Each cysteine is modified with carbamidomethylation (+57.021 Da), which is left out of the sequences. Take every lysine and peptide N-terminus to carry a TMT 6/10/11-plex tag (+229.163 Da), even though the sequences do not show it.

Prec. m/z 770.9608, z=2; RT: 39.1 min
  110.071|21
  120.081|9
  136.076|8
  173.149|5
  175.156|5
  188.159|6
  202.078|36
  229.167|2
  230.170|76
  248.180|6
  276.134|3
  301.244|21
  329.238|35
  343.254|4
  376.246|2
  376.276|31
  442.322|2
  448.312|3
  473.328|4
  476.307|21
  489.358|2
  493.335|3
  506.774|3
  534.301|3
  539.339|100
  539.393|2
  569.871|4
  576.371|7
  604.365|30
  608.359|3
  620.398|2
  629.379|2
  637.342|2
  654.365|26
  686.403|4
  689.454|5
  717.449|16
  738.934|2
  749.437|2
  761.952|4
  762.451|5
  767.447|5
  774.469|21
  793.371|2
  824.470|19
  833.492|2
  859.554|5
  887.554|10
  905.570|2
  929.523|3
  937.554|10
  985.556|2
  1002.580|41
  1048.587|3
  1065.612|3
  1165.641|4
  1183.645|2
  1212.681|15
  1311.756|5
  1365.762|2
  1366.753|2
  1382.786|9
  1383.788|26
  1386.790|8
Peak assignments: 376.276 [y1] | 539.339 [y2] | 654.365 [y3] | 767.447 [y4] | 824.470 [y5] | 937.554 [y6] | 1065.612 [y7] | 1212.681 [y8] | 329.238 [b1] | 476.307 [b2] | 604.365 [b3] | 717.449 [b4] | 774.469 [b5] | 887.554 [b6] | 1002.580 [b7] | 1165.641 [b8] | 637.342 [y3-NH3] | 749.437 [y4-H2O] | 1048.587 [y7-NH3] | 985.556 [b7-NH3] | 301.244 [a1] | 448.312 [a2] | 576.371 [a3] | 689.454 [a4] | 859.554 [a6] | 761.952 [prec-H2O^2+] | 762.451 [prec-NH3^2+] | 276.134 [internal-FQ] | 120.081 [immonium F] | 136.076 [immonium Y] | 230.170 [intact tag]
Possible identities: {"VFQLGLN(deam)YK": 0.99}
Elemental formula: C68[13C]8H119N13[15N]2O18; Theoretical neutral mass: 1539.9067 Da; Bond coverage: 8 of 8; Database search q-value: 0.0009; Observed mass: 1539.907 Da; Stretches of unproven order: none

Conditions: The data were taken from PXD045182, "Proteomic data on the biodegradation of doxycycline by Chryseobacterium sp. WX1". Material from Chryseobacterium sp. P567 was analysed. The sample was digested using trypsin. The mass spectrometer used was Orbitrap Exploris 480, with HCD as the fragmentation method.